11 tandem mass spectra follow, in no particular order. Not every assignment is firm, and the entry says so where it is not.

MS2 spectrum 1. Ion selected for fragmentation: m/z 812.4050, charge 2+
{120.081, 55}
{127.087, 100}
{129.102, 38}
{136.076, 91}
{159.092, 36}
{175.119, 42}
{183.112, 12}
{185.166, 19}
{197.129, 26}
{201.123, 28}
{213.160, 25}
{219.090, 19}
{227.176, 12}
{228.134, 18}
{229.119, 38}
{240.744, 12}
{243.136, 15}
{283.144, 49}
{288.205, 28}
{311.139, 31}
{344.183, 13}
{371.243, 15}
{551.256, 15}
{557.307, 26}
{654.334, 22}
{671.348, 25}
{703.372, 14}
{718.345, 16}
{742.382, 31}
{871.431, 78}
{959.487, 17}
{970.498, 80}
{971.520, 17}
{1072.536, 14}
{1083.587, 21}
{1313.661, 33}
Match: FYTELVEANPD[+57.0215]LR, probability 75%
What each peak is:
{120.081, 55} (immonium F)
{127.087, 100} (?)
{129.102, 38} (?)
{136.076, 91} (immonium Y)
{159.092, 36} (?)
{175.119, 42} (y_1)
{183.112, 12} (?)
{185.166, 19} (int(LV-CO))
{197.129, 26} (?)
{201.123, 28} (int(VE-CO))
{213.160, 25} (int(LV))
{219.090, 19} (?)
{227.176, 12} (?)
{228.134, 18} (?)
{229.119, 38} (int(VE))
{240.744, 12} (?)
{243.136, 15} (int(EL))
{283.144, 49} (a_2)
{288.205, 28} (y_2)
{311.139, 31} (b_2)
{344.183, 13} (int(TEL))
{371.243, 15} (?)
{551.256, 15} (?)
{557.307, 26} (y_4)
{654.334, 22} (y_5-NH3)
{671.348, 25} (y_5)
{703.372, 14} (?)
{718.345, 16} (?)
{742.382, 31} (y_6)
{871.431, 78} (y_7)
{959.487, 17} (?)
{970.498, 80} (y_8)
{971.520, 17} (?)
{1072.536, 14} (?)
{1083.587, 21} (y_9)
{1313.661, 33} (y_11)

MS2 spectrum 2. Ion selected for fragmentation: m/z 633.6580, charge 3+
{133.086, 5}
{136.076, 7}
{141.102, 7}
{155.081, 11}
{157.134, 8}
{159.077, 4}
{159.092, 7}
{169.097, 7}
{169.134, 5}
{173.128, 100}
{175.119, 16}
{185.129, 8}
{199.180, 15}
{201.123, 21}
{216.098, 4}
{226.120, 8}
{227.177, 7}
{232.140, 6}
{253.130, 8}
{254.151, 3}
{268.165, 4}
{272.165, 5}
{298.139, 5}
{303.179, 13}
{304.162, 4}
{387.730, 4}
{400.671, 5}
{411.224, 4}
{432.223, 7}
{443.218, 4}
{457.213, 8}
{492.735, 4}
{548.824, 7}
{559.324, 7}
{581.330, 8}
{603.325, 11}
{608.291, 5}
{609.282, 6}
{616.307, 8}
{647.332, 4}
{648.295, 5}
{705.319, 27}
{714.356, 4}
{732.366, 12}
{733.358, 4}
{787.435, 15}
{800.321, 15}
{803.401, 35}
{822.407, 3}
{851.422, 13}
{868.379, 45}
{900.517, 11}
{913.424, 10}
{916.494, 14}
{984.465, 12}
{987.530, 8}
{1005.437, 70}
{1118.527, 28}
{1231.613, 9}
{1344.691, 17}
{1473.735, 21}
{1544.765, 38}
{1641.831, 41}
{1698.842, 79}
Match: SLGPAELLLHYGTDEQR, probability 99%
What each peak is:
{133.086, 5} (?)
{136.076, 7} (immonium Y)
{141.102, 7} (int(PA-CO))
{155.081, 11} (int(GP))
{157.134, 8} (?)
{159.077, 4} (int(GT))
{159.092, 7} (?)
{169.097, 7} (int(PA))
{169.134, 5} (?)
{173.128, 100} (a_2)
{175.119, 16} (y_1)
{185.129, 8} (?)
{199.180, 15} (int(LL-CO))
{201.123, 21} (b_2)
{216.098, 4} (?)
{226.120, 8} (int(GPA))
{227.177, 7} (int(LL))
{232.140, 6} (?)
{253.130, 8} (?)
{254.151, 3} (?)
{268.165, 4} (int(LGP))
{272.165, 5} (?)
{298.139, 5} (int(PAE))
{303.179, 13} (y_2)
{304.162, 4} (?)
{387.730, 4} (?)
{400.671, 5} (?)
{411.224, 4} (int(PAEL))
{432.223, 7} (y_3)
{443.218, 4} (?)
{457.213, 8} (?)
{492.735, 4} (?)
{548.824, 7} (?)
{559.324, 7} (?)
{581.330, 8} (?)
{603.325, 11} (?)
{608.291, 5} (?)
{609.282, 6} (?)
{616.307, 8} (y_10(2+))
{647.332, 4} (?)
{648.295, 5} (y_5)
{705.319, 27} (y_6)
{714.356, 4} (?)
{732.366, 12} (?)
{733.358, 4} (?)
{787.435, 15} (?)
{800.321, 15} (?)
{803.401, 35} (?)
{822.407, 3} (?)
{851.422, 13} (?)
{868.379, 45} (y_7)
{900.517, 11} (?)
{913.424, 10} (?)
{916.494, 14} (?)
{984.465, 12} (?)
{987.530, 8} (?)
{1005.437, 70} (y_8)
{1118.527, 28} (y_9)
{1231.613, 9} (y_10)
{1344.691, 17} (y_11)
{1473.735, 21} (y_12)
{1544.765, 38} (y_13)
{1641.831, 41} (y_14)
{1698.842, 79} (y_15)

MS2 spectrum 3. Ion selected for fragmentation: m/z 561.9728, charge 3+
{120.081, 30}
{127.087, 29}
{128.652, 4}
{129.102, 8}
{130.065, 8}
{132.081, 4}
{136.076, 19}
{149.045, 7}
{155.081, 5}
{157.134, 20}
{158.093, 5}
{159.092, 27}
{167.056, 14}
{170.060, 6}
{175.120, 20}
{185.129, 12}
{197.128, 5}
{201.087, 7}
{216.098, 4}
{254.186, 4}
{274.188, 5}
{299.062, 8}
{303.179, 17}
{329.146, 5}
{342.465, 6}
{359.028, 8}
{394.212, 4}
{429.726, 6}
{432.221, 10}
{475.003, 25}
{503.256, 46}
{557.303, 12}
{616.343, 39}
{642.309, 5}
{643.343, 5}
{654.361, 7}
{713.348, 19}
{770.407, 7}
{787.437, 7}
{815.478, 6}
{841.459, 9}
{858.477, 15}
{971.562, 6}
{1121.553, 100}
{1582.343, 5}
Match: LAEAEQALAK[+43.0058]LAEQR, probability 90%
What each peak is:
{120.081, 30} (?)
{127.087, 29} (?)
{128.652, 4} (?)
{129.102, 8} (?)
{130.065, 8} (?)
{132.081, 4} (?)
{136.076, 19} (?)
{149.045, 7} (?)
{155.081, 5} (?)
{157.134, 20} (a_2)
{158.093, 5} (y_1-NH3)
{159.092, 27} (?)
{167.056, 14} (?)
{170.060, 6} (?)
{175.120, 20} (y_1)
{185.129, 12} (b_2)
{197.128, 5} (?)
{201.087, 7} (?)
{216.098, 4} (?)
{254.186, 4} (?)
{274.188, 5} (?)
{299.062, 8} (?)
{303.179, 17} (y_2)
{329.146, 5} (int(AEQ))
{342.465, 6} (?)
{359.028, 8} (?)
{394.212, 4} (?)
{429.726, 6} (?)
{432.221, 10} (y_3)
{475.003, 25} (?)
{503.256, 46} (y_4)
{557.303, 12} (?)
{616.343, 39} (y_5)
{642.309, 5} (b_6)
{643.343, 5} (?)
{654.361, 7} (?)
{713.348, 19} (b_7)
{770.407, 7} (y_6-NH3)
{787.437, 7} (y_6)
{815.478, 6} (?)
{841.459, 9} (y_7-NH3)
{858.477, 15} (y_7)
{971.562, 6} (y_8)
{1121.553, 100} (?)
{1582.343, 5} (?)

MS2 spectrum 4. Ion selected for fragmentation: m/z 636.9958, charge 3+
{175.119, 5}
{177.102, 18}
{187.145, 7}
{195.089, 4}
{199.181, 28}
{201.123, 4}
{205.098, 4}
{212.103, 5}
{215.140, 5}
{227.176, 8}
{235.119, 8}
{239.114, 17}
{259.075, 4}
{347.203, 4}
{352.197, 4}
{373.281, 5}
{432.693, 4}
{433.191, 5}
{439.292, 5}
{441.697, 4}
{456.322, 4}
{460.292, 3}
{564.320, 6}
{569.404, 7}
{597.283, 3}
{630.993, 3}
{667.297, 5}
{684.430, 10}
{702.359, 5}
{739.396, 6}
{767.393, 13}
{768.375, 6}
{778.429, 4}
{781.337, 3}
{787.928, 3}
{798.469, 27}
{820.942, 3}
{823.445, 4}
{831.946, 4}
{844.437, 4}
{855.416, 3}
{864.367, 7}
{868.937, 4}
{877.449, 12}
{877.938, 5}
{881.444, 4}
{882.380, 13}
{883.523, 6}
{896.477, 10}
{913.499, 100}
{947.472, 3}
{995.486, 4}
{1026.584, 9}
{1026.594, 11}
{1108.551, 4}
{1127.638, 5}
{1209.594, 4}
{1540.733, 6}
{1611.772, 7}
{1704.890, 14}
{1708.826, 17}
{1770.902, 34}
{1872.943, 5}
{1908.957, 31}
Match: unknown

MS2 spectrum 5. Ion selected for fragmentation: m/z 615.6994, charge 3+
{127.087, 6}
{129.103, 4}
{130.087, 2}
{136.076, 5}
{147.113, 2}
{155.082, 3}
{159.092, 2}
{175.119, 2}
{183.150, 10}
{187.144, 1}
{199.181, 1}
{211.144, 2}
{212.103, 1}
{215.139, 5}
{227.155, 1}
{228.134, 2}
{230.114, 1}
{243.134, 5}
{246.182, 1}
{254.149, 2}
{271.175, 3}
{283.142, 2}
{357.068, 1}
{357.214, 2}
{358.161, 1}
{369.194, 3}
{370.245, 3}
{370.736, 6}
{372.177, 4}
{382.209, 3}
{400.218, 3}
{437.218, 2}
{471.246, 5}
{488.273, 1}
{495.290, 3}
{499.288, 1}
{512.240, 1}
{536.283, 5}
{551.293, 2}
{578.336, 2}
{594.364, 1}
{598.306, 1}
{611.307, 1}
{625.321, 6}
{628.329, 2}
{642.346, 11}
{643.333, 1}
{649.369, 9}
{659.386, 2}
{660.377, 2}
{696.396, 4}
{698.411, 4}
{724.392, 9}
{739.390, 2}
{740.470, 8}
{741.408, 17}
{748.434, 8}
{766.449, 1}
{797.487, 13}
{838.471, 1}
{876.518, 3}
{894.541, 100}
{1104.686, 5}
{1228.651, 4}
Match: IEEVK[+43.0058]VPLPGPGQVLVK, probability 90%
What each peak is:
{127.087, 6} (int(PG-CO))
{129.103, 4} (y_1-H2O)
{130.087, 2} (y_1-NH3)
{136.076, 5} (?)
{147.113, 2} (y_1)
{155.082, 3} (int(PG))
{159.092, 2} (?)
{175.119, 2} (?)
{183.150, 10} (int(PL-CO))
{187.144, 1} (?)
{199.181, 1} (?)
{211.144, 2} (int(PL))
{212.103, 1} (int(GPG))
{215.139, 5} (a_2)
{227.155, 1} (?)
{228.134, 2} (int(QV))
{230.114, 1} (?)
{243.134, 5} (b_2)
{246.182, 1} (y_2)
{254.149, 2} (?)
{271.175, 3} (int(VK[+43.0058]))
{283.142, 2} (int(PGQ))
{357.068, 1} (?)
{357.214, 2} (?)
{358.161, 1} (int(EEV))
{369.194, 3} (?)
{370.245, 3} (int(VK[+43.0058]V))
{370.736, 6} (y_7(2+))
{372.177, 4} (b_3)
{382.209, 3} (int(PGQV))
{400.218, 3} (int(EVK[+43.0058]))
{437.218, 2} (int(PGPGQ))
{471.246, 5} (b_4)
{488.273, 1} (?)
{495.290, 3} (int(PGQVL))
{499.288, 1} (int(EVK[+43.0058]V))
{512.240, 1} (?)
{536.283, 5} (int(PGPGQV))
{551.293, 2} (?)
{578.336, 2} (?)
{594.364, 1} (int(PGQVLV))
{598.306, 1} (?)
{611.307, 1} (?)
{625.321, 6} (b_5-NH3)
{628.329, 2} (?)
{642.346, 11} (b_5)
{643.333, 1} (?)
{649.369, 9} (?)
{659.386, 2} (?)
{660.377, 2} (?)
{696.396, 4} (?)
{698.411, 4} (?)
{724.392, 9} (b_6-NH3)
{739.390, 2} (?)
{740.470, 8} (y_7)
{741.408, 17} (b_6)
{748.434, 8} (?)
{766.449, 1} (?)
{797.487, 13} (y_8)
{838.471, 1} (b_7)
{876.518, 3} (?)
{894.541, 100} (y_9)
{1104.686, 5} (y_11)
{1228.651, 4} (?)

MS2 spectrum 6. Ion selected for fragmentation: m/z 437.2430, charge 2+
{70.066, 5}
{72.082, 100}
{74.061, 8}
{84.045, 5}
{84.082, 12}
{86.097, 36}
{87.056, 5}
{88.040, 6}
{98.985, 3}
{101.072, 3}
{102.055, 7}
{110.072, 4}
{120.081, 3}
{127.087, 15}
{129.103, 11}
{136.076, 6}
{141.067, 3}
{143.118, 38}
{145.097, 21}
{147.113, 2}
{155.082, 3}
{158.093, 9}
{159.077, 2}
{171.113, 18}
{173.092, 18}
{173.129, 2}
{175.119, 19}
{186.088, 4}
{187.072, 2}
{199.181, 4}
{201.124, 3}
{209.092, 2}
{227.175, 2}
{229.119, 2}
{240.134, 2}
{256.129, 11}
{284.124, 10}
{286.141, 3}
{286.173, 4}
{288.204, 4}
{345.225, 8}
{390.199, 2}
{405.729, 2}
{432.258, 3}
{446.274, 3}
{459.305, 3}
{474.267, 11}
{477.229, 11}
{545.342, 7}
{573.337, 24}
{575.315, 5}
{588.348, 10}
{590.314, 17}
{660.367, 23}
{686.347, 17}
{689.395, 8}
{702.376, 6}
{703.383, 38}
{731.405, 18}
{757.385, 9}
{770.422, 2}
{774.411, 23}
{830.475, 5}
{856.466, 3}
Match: VADEK[+43.0058]IR, probability 90%
What each peak is:
{70.066, 5} (?)
{72.082, 100} (immonium V)
{74.061, 8} (?)
{84.045, 5} (immonium E-H2O)
{84.082, 12} (?)
{86.097, 36} (immonium L/I)
{87.056, 5} (?)
{88.040, 6} (immonium D)
{98.985, 3} (?)
{101.072, 3} (?)
{102.055, 7} (immonium E)
{110.072, 4} (?)
{120.081, 3} (?)
{127.087, 15} (?)
{129.103, 11} (?)
{136.076, 6} (?)
{141.067, 3} (?)
{143.118, 38} (a_2)
{145.097, 21} (?)
{147.113, 2} (?)
{155.082, 3} (?)
{158.093, 9} (y_1-NH3)
{159.077, 2} (int(AD-CO))
{171.113, 18} (b_2)
{173.092, 18} (?)
{173.129, 2} (?)
{175.119, 19} (y_1)
{186.088, 4} (?)
{187.072, 2} (int(AD))
{199.181, 4} (?)
{201.124, 3} (?)
{209.092, 2} (?)
{227.175, 2} (?)
{229.119, 2} (?)
{240.134, 2} (?)
{256.129, 11} (?)
{284.124, 10} (?)
{286.141, 3} (b_3)
{286.173, 4} (?)
{288.204, 4} (y_2)
{345.225, 8} (?)
{390.199, 2} (?)
{405.729, 2} (?)
{432.258, 3} (?)
{446.274, 3} (?)
{459.305, 3} (y_3)
{474.267, 11} (?)
{477.229, 11} (?)
{545.342, 7} (?)
{573.337, 24} (?)
{575.315, 5} (?)
{588.348, 10} (y_4)
{590.314, 17} (?)
{660.367, 23} (?)
{686.347, 17} (y_5-NH3)
{689.395, 8} (?)
{702.376, 6} (?)
{703.383, 38} (y_5)
{731.405, 18} (?)
{757.385, 9} (y_6-NH3)
{770.422, 2} (?)
{774.411, 23} (y_6)
{830.475, 5} (?)
{856.466, 3} (?)

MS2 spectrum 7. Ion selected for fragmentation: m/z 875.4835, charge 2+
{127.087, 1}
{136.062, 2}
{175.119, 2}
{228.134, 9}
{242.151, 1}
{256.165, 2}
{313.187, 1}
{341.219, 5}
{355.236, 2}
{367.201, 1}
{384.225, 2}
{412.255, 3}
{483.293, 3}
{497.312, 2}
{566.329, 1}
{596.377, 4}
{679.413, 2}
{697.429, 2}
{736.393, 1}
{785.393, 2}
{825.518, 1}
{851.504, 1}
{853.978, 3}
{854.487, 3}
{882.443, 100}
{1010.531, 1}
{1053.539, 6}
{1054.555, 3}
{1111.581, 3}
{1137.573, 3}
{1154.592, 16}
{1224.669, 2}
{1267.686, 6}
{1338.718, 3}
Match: VQLAALTK[+43.0058]PPASGGSGPR, probability 90%
What each peak is:
{127.087, 1} (?)
{136.062, 2} (?)
{175.119, 2} (y_1)
{228.134, 9} (b_2)
{242.151, 1} (int(QL))
{256.165, 2} (int(LAA))
{313.187, 1} (int(QLA))
{341.219, 5} (b_3)
{355.236, 2} (?)
{367.201, 1} (?)
{384.225, 2} (int(QLAA))
{412.255, 3} (b_4)
{483.293, 3} (b_5)
{497.312, 2} (?)
{566.329, 1} (?)
{596.377, 4} (b_6)
{679.413, 2} (b_7-H2O)
{697.429, 2} (b_7)
{736.393, 1} (?)
{785.393, 2} (y_9)
{825.518, 1} (?)
{851.504, 1} (b_8-NH3)
{853.978, 3} (?)
{854.487, 3} (?)
{882.443, 100} (y_10)
{1010.531, 1} (?)
{1053.539, 6} (y_11)
{1054.555, 3} (?)
{1111.581, 3} (?)
{1137.573, 3} (y_12-NH3)
{1154.592, 16} (y_12)
{1224.669, 2} (?)
{1267.686, 6} (y_13)
{1338.718, 3} (y_14)

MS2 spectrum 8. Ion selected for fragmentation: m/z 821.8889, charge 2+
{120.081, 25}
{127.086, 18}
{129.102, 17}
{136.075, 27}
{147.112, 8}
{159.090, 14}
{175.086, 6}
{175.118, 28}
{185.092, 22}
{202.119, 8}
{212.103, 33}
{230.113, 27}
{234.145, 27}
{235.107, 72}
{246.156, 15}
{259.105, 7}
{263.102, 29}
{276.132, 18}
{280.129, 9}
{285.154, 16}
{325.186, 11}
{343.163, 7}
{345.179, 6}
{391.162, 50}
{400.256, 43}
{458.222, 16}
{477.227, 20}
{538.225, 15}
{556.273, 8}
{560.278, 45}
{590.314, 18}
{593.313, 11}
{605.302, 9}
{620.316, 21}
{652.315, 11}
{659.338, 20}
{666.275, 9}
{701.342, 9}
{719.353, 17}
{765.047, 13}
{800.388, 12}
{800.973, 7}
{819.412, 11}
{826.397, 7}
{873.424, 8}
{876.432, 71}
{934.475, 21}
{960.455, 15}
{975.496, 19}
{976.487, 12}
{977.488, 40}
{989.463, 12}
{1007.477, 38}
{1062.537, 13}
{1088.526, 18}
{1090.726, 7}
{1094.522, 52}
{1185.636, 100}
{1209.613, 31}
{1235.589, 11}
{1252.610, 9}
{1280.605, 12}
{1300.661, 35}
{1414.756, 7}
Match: DFQFQSK[+43.0058]ELNESK, probability 90%
What each peak is:
{120.081, 25} (immonium F)
{127.086, 18} (?)
{129.102, 17} (y_1-H2O)
{136.075, 27} (?)
{147.112, 8} (y_1)
{159.090, 14} (?)
{175.086, 6} (?)
{175.118, 28} (?)
{185.092, 22} (?)
{202.119, 8} (?)
{212.103, 33} (?)
{230.113, 27} (?)
{234.145, 27} (y_2)
{235.107, 72} (a_2)
{246.156, 15} (?)
{259.105, 7} (?)
{263.102, 29} (b_2)
{276.132, 18} (?)
{280.129, 9} (?)
{285.154, 16} (?)
{325.186, 11} (?)
{343.163, 7} (?)
{345.179, 6} (y_3-H2O)
{391.162, 50} (b_3)
{400.256, 43} (?)
{458.222, 16} (?)
{477.227, 20} (y_4)
{538.225, 15} (b_4)
{556.273, 8} (?)
{560.278, 45} (?)
{590.314, 18} (y_5)
{593.313, 11} (?)
{605.302, 9} (?)
{620.316, 21} (?)
{652.315, 11} (?)
{659.338, 20} (?)
{666.275, 9} (b_5)
{701.342, 9} (y_6-H2O)
{719.353, 17} (y_6)
{765.047, 13} (?)
{800.388, 12} (?)
{800.973, 7} (?)
{819.412, 11} (?)
{826.397, 7} (?)
{873.424, 8} (y_7-NH3)
{876.432, 71} (?)
{934.475, 21} (?)
{960.455, 15} (y_8-NH3)
{975.496, 19} (?)
{976.487, 12} (?)
{977.488, 40} (y_8)
{989.463, 12} (?)
{1007.477, 38} (?)
{1062.537, 13} (?)
{1088.526, 18} (y_9-NH3)
{1090.726, 7} (?)
{1094.522, 52} (?)
{1185.636, 100} (?)
{1209.613, 31} (?)
{1235.589, 11} (y_10-NH3)
{1252.610, 9} (y_10)
{1280.605, 12} (b_10)
{1300.661, 35} (?)
{1414.756, 7} (?)

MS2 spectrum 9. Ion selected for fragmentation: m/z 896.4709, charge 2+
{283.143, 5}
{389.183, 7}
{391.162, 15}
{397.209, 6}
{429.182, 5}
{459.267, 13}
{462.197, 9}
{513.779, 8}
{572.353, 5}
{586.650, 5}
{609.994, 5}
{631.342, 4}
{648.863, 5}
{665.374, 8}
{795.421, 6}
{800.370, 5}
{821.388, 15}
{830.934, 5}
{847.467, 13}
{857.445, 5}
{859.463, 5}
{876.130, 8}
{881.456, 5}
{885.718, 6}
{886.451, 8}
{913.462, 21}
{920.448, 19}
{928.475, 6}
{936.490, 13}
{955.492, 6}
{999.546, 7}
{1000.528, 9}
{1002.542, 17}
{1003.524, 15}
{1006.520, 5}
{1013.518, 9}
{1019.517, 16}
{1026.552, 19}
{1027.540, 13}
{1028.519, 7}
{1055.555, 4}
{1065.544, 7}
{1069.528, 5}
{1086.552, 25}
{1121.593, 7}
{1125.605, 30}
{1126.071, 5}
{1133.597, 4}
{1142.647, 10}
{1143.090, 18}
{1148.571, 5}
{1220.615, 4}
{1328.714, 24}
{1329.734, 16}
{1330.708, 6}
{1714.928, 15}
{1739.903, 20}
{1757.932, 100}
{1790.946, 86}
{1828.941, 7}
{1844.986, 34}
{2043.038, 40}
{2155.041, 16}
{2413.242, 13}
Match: FDQAPVLVVGDVM[+15.9949]LDR selected as M+2, probability 70%
What each peak is:
{283.143, 5} (?)
{389.183, 7} (?)
{391.162, 15} (b_3)
{397.209, 6} (?)
{429.182, 5} (?)
{459.267, 13} (?)
{462.197, 9} (b_4)
{513.779, 8} (?)
{572.353, 5} (?)
{586.650, 5} (?)
{609.994, 5} (?)
{631.342, 4} (?)
{648.863, 5} (?)
{665.374, 8} (?)
{795.421, 6} (?)
{800.370, 5} (?)
{821.388, 15} (y_7)
{830.934, 5} (?)
{847.467, 13} (?)
{857.445, 5} (?)
{859.463, 5} (?)
{876.130, 8} (?)
{881.456, 5} (?)
{885.718, 6} (?)
{886.451, 8} (p-H2O(2+))
{913.462, 21} (?)
{920.448, 19} (y_8)
{928.475, 6} (?)
{936.490, 13} (?)
{955.492, 6} (?)
{999.546, 7} (?)
{1000.528, 9} (?)
{1002.542, 17} (?)
{1003.524, 15} (?)
{1006.520, 5} (?)
{1013.518, 9} (?)
{1019.517, 16} (y_9)
{1026.552, 19} (b_10)
{1027.540, 13} (?)
{1028.519, 7} (?)
{1055.555, 4} (?)
{1065.544, 7} (?)
{1069.528, 5} (?)
{1086.552, 25} (?)
{1121.593, 7} (?)
{1125.605, 30} (?)
{1126.071, 5} (?)
{1133.597, 4} (?)
{1142.647, 10} (?)
{1143.090, 18} (?)
{1148.571, 5} (?)
{1220.615, 4} (?)
{1328.714, 24} (y_12)
{1329.734, 16} (?)
{1330.708, 6} (?)
{1714.928, 15} (?)
{1739.903, 20} (?)
{1757.932, 100} (?)
{1790.946, 86} (?)
{1828.941, 7} (?)
{1844.986, 34} (?)
{2043.038, 40} (?)
{2155.041, 16} (?)
{2413.242, 13} (?)

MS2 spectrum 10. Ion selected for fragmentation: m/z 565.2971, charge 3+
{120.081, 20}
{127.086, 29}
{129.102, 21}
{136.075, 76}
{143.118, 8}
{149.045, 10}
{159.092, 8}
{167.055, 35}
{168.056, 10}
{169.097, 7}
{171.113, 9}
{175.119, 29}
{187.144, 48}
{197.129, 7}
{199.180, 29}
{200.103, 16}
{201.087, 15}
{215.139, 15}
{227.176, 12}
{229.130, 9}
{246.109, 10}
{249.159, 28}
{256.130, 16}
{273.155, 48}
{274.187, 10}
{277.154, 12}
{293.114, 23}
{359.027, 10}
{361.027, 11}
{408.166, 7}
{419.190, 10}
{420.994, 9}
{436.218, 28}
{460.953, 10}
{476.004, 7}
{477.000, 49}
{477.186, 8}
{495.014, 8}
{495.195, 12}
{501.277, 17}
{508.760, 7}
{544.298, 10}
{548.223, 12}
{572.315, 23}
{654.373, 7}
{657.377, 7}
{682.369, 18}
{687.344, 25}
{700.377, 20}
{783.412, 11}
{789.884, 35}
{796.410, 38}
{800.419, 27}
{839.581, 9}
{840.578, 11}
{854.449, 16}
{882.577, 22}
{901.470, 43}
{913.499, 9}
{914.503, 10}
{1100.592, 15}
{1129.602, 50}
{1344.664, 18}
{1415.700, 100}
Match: not identified

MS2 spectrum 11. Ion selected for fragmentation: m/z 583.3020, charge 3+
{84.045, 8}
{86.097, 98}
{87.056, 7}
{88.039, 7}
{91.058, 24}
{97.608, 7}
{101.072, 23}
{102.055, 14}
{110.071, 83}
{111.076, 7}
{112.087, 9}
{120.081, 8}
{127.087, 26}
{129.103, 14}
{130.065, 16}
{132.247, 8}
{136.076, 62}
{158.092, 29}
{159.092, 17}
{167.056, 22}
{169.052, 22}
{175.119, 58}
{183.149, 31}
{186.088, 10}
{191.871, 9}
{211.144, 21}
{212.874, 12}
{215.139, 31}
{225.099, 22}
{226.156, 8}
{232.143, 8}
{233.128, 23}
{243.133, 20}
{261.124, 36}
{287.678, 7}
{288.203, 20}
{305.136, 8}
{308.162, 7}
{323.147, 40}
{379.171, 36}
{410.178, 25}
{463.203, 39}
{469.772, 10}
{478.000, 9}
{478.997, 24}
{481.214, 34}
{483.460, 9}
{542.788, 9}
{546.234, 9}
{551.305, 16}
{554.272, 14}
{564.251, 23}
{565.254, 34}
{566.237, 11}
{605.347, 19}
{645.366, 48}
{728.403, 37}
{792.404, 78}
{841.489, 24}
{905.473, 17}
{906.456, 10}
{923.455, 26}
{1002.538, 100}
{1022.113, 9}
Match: unknown

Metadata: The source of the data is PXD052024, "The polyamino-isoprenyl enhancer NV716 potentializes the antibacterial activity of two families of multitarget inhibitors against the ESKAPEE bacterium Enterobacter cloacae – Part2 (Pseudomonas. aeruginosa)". The sample was taken from Pseudomonas aeruginosa BWHPSA046. The protein sample was treated with trypsin for digestion. The experiment used Q Exactive Plus as its mass spectrometer. The software merged each recognised isotope cluster into one peak at charge 1.